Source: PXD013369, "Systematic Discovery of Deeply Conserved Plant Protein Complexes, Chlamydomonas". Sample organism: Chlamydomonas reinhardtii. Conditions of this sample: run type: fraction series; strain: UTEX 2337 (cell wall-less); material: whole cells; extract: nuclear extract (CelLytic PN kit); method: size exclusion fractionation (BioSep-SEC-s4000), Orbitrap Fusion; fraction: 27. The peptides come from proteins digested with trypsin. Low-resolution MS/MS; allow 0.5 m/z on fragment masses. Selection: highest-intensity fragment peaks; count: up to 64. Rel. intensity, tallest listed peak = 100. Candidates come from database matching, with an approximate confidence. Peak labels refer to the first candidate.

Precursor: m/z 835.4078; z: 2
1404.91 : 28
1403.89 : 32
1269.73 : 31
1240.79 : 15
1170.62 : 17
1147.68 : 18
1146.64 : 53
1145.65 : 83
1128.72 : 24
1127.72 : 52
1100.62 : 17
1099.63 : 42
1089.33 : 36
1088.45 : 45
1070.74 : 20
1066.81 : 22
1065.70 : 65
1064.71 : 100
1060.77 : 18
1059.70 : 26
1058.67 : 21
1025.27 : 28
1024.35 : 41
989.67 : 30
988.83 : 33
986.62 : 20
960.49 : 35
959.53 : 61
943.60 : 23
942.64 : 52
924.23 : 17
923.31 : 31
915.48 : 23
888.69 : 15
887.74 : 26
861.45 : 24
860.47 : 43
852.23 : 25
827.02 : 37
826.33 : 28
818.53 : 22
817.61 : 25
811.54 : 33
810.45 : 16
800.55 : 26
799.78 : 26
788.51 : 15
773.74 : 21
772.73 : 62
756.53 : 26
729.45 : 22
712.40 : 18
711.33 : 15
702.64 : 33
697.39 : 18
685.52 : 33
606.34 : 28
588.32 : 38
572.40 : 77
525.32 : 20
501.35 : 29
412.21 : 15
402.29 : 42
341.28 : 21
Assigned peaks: y(6) 697.39 | y(7) 860.47 | y(8) 959.53 | y(9) 1058.67 | y(10) 1145.65 | b(4) 412.21 | b(5) 525.32 | b(7) 711.33 | b(8) 810.45 | precursor-H2O++ 826.33 | y(7) 13C 861.45 | y(8) 13C 960.49 | y(10) 13C 1146.64
Proposed peptide: APQDISVVYNFSSDK
How sure: 99%
Calculated mass: 1668.7995 Da
Mass error: +0.9 ppm
Bond coverage: 6 of 14
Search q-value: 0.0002
Protein: HotDog ACOT-type domain-containing protein (CHLRE_01g037350v5, A0A2K3E750)
Position in protein: 162-176
Species: Chlamydomonas reinhardtii
Neutral mass: 1668.801 Da
Order taken from the database: A1-D4, N10-K15